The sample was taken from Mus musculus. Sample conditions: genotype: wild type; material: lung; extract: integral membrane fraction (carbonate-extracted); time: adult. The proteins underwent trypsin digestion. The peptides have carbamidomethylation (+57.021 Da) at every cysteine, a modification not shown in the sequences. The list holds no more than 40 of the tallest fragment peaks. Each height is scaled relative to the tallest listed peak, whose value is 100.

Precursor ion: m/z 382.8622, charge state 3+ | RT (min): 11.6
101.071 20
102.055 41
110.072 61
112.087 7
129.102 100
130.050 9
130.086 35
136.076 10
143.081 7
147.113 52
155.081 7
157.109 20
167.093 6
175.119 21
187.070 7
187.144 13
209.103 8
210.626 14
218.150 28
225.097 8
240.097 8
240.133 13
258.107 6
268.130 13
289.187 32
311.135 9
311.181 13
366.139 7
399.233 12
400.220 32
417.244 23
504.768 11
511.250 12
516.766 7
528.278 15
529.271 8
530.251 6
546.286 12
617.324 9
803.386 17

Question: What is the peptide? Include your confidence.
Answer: NTKGEAEQAAK
Estimated confidence: 99%
Other possibilities: none close

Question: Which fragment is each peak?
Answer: y1+ 147.113; y2+ 218.150; y3+ 289.187; y4+ 417.244; y5+ 546.286; y6+ 617.324; y8+ 803.386; y10++ 516.766; b5+ 530.251; y1-H2O+ 129.102; y1-NH3+ 130.086; y4-H2O+ 399.233; y4-NH3+ 400.220; y5-H2O+ 528.278; int(GEA-H2O) 240.097; int(GEA) 258.107; imm Q 101.071; imm E 102.055